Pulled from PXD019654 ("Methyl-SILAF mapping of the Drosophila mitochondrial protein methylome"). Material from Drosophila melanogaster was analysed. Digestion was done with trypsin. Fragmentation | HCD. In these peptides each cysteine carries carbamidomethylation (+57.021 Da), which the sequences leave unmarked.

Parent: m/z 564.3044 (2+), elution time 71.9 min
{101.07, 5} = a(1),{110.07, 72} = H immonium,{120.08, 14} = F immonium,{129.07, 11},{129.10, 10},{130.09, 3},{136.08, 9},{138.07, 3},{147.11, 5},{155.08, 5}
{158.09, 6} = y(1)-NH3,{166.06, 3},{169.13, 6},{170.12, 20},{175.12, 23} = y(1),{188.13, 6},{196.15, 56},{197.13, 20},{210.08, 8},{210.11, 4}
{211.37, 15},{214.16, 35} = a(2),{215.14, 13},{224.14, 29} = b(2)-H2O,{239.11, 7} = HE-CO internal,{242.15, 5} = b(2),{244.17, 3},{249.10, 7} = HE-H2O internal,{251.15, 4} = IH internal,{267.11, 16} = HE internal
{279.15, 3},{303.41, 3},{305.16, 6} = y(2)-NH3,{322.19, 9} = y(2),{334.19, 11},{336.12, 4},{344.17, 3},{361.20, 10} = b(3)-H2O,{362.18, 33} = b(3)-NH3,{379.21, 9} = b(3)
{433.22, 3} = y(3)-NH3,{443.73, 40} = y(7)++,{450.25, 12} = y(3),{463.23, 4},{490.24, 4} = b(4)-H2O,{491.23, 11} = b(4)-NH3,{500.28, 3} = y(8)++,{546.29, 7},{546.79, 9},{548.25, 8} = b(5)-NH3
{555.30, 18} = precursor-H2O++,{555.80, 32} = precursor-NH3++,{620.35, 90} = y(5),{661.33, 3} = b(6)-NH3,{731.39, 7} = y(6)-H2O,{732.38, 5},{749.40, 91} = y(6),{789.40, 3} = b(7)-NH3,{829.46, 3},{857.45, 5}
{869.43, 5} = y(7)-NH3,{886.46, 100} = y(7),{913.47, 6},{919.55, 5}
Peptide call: QIHEGLQFR
Chance of being right: 99%
Close rivals: n/a
Theoretical neutral mass: 1126.5883 Da | Bonds covered: 7 of 8 | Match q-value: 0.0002 | Taxon: Drosophila melanogaster | Neutral mass: 1126.594 Da | Order taken from the database: G5-L6